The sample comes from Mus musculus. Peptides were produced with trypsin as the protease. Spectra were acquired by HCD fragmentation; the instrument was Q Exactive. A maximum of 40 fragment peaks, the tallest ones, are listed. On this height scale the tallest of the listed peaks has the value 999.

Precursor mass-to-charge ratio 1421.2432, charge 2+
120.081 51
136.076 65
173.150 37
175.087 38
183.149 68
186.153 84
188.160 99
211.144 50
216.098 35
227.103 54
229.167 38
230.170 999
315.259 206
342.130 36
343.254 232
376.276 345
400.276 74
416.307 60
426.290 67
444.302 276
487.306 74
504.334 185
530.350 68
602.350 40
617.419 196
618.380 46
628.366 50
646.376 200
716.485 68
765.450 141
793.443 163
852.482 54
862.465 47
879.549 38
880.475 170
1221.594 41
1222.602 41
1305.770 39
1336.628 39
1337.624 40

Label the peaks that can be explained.
376.276,y1
504.334,y2
617.419,y3
716.485,y4
879.549,y5
343.254,b1
444.302,b2
646.376,b3
793.443,b4
880.475,b5
1221.594,b8
1336.628,b9
487.306,y2-17
426.290,b2-18
628.366,b3-18
862.465,b5-18
315.259,a1
416.307,a2
618.380,a3
765.450,a4
852.482,a5
183.149,int(PI-28)
211.144,int(PI)
216.098,int(TN)
227.103,int(PE)
342.130,int(PED)
120.081,imm. F
136.076,imm. Y
230.170,tag ion
1222.602,b8 isotope
1337.624,b9 isotope

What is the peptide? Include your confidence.
[TMT6plex]-LTW[Oxidation]FSPEDDGGSPITNYVIQK[TMT6plex]
P(correct): 90%
Other contenders: none

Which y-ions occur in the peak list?
y1, y2, y3, y4 and y5.

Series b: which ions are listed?
b1, b2, b3, b4, b5, b8 and b9.

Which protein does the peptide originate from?
Titin (Ttn, A2ASS6), residues 18424 to 18444.